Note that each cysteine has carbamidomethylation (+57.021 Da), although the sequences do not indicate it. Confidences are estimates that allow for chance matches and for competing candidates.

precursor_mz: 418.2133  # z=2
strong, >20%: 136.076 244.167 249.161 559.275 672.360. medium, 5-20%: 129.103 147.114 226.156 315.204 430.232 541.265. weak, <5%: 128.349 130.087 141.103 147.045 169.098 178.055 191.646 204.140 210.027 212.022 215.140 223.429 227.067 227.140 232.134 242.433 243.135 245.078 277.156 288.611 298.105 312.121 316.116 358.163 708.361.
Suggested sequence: YIEDAPK [99%]
Mods: none
Chemical formula: C38H58N8O13
Calculated monoisotopic mass: 834.4123 Da
Precursor mass error: -0.3 ppm
Organism: Kuenenia stuttgartiensis
Peak assignments: imm Y at 136.076; y2 at 244.167; a2 at 249.161; y5 at 559.275; y6 at 672.360; y3 at 315.204; y5-18 at 541.265; y2-18 at 226.156; y4 at 430.232; y1-18 at 129.103; y1 at 147.114; int(IED) at 358.163; int(EDA) at 316.116; y1-17 at 130.087; b2 at 277.156; int(ED) at 245.078; int(IE) at 243.135; int(AP) at 169.098; y2-17 at 227.140; int(EDA-18) at 298.105; int(IE-28) at 215.140; int(AP-28) at 141.103; int(ED-18) at 227.067

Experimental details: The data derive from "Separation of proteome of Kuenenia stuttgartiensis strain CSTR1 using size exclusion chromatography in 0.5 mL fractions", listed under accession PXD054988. Sample organism: Candidatus Kuenenia stuttgartensis. Conditions of this sample: run type: fraction series; strain: CSTR1; material: cell extract; extract: size exclusion fraction F3 (0.5 mL); fraction: F3. The digest was prepared with trypsin. Instrument: Orbitrap Fusion, HCD.